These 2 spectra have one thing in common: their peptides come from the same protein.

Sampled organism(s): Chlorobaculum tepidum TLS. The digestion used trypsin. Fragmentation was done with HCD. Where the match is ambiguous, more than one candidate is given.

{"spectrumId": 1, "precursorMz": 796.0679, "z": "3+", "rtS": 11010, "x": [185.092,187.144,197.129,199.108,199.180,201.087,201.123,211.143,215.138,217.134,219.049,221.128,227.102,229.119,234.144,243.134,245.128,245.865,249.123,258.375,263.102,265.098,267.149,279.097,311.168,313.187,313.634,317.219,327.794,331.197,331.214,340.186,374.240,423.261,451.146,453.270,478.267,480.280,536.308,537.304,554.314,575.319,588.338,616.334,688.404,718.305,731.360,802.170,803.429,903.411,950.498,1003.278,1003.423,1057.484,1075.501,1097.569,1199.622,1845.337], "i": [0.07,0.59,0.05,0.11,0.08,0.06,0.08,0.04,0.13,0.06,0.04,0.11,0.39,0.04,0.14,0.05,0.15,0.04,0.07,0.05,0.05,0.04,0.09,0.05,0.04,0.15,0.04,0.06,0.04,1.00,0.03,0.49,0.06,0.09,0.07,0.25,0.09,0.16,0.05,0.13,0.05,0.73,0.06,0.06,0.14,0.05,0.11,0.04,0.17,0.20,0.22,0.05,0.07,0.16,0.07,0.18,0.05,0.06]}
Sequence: TIPELIYDGDATFFDIPFPSK [0.99]
Fragment assignments:
internal PS	185.092
a2	187.144
b2-H2O	197.129
internal PE-CO	199.108
internal DI-CO	201.123
internal IP	211.143
b2	215.138
internal PF-CO	217.134
internal TF-CO	221.128
internal PE	227.102
internal DI	229.119
y2	234.144
internal EL	243.134
internal PF	245.128
internal TF	249.123
internal FD	263.102
internal YD	279.097
y3-H2O	313.187
y3	331.197
internal IPE	340.186
internal YDGD	451.146
internal IPEL	453.270
y4	478.267
b5-H2O	536.308
b5	554.314
y5	575.319
internal PELIY	616.334
y6	688.404
internal PELIYD	731.360
y7	803.429
y8	950.498
y9	1097.569

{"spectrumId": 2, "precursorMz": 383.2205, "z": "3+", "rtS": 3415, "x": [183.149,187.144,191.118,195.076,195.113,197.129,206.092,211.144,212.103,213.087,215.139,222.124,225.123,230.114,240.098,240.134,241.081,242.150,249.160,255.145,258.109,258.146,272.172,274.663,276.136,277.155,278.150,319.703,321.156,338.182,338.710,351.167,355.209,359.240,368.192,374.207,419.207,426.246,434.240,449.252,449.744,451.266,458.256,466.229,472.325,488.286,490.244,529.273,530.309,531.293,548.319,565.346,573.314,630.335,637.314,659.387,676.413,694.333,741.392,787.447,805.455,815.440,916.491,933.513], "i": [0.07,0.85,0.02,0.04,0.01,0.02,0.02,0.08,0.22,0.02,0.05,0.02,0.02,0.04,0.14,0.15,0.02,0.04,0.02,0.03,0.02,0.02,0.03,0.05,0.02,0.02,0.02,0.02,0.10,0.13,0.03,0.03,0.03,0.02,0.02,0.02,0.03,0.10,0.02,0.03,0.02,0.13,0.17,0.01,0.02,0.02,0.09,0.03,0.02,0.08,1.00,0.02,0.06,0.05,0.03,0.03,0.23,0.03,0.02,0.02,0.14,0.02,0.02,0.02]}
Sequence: TLQEKPLYR [0.99]
Fragment assignments:
internal PL-CO	183.149
a2	187.144
b2-H2O	197.129
internal PL	211.144
b2	215.139
internal QE-CO	230.114
internal QE-H2O	240.098
internal EK-H2O	240.134
internal LQ	242.150
internal LY-CO	249.160
internal QE	258.109
internal EK	258.146
y4++	274.663
internal LY	277.155
y2-NH3	321.156
y2	338.182
y5++	338.710
internal PLY	374.207
y3-NH3	434.240
y3	451.266
y7-H2O++	458.256
y4-H2O	530.309
y4-NH3	531.293
y4	548.319
y5-NH3	659.387
y5	676.413
y6-H2O	787.447
y6	805.455
y7-NH3	916.491
y7	933.513

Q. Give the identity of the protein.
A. Uncharacterized protein (CT0213, Q8KFV7).

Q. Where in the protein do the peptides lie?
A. TIPELIYDGDATFFDIPFPSK (156-176), TLQEKPLYR (349-357).

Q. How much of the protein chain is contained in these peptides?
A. The coverage comes to 30 of 375 residues, or 8%.